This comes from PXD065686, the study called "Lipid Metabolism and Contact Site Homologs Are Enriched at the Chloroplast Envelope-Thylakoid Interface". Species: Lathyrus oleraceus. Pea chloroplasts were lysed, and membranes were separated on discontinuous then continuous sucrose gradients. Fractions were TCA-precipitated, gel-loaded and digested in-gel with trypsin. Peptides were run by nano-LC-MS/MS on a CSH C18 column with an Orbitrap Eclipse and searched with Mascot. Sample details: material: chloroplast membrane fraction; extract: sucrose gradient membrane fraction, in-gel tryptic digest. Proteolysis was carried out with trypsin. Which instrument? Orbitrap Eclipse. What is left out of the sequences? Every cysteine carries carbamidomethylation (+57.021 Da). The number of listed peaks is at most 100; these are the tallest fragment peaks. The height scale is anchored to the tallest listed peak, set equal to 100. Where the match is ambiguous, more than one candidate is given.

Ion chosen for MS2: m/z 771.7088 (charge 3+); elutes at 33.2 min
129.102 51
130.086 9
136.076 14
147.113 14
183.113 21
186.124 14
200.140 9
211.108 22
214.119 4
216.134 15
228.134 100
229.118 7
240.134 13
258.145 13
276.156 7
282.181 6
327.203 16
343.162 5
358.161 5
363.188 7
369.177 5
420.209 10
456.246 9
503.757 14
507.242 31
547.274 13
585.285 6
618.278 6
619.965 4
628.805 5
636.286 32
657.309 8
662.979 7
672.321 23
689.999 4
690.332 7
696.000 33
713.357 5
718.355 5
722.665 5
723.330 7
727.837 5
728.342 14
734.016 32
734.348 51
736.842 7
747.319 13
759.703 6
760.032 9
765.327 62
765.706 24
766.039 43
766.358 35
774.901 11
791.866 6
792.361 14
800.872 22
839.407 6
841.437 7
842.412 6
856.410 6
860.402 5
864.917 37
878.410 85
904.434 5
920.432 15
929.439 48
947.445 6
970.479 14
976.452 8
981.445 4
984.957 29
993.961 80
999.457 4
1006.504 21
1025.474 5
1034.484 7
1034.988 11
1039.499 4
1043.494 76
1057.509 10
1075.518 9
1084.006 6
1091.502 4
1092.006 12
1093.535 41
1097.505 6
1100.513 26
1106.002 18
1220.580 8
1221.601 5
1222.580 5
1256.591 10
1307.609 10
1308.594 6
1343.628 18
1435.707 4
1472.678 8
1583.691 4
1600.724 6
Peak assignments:
- y1-H2O, 129.102
- y1-NH3, 130.086
- immonium Y, 136.076
- y1, 147.113
- int NV-CO, 186.124
- a2, 200.140
- b2-NH3, 211.108
- int NV, 214.119
- int SK, 216.134
- b2, 228.134
- int VE, 229.118
- y2-H2O, 258.145
- y2, 276.156
- b3, 327.203
- int NVE, 343.162
- int VEE, 358.161
- y3, 363.188
- y4, 420.209
- b4, 456.246
- y9 2+, 503.757
- y5, 507.242
- y10 2+, 547.274
- b5, 585.285
- y6-H2O, 618.278
- y11 2+, 628.805
- y6, 636.286
- y17 3+, 662.979
- y12 2+, 672.321
- y18 3+, 696.000
- b12 2+, 718.355
- y13-H2O 2+, 727.837
- y19 3+, 734.016
- y19 3+ iso1, 734.348
- y13 2+, 736.842
- y7-H2O, 747.319
- y7, 765.327
- prec-H2O 3+, 765.706
- prec-NH3 3+, 766.039
- b13 2+, 774.901
- y14-H2O 2+, 791.866
- y14-NH3 2+, 792.361
- y14 2+, 800.872
- b7, 841.437
- y15-NH3 2+, 856.410
- y8-H2O, 860.402
- y15 2+, 864.917
- y8, 878.410
- y16-H2O 2+, 920.432
- y16 2+, 929.439
- b8, 970.479
- y17-H2O 2+, 984.957
- y17 2+, 993.961
- y9, 1006.504
- y18-H2O 2+, 1034.484
- y18-NH3 2+, 1034.988
- b9-H2O, 1039.499
- y18 2+, 1043.494
- b9, 1057.509
- y10-H2O, 1075.518
- b19 2+, 1084.006
- y19-H2O 2+, 1091.502
- y19-NH3 2+, 1092.006
- y10, 1093.535
- y19 2+, 1100.513
- b10, 1220.580
- y11, 1256.591
- b11, 1307.609
- y12, 1343.628
- b12, 1435.707
- y13, 1472.678
- y14, 1600.724
Proposed peptide: LNVEEKQESYSKLEESGSEK
ID confidence: 0.99
Bonds covered: 19 of 19
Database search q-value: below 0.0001
Observed mass: 2312.105 Da
Residues the ladder does not order: none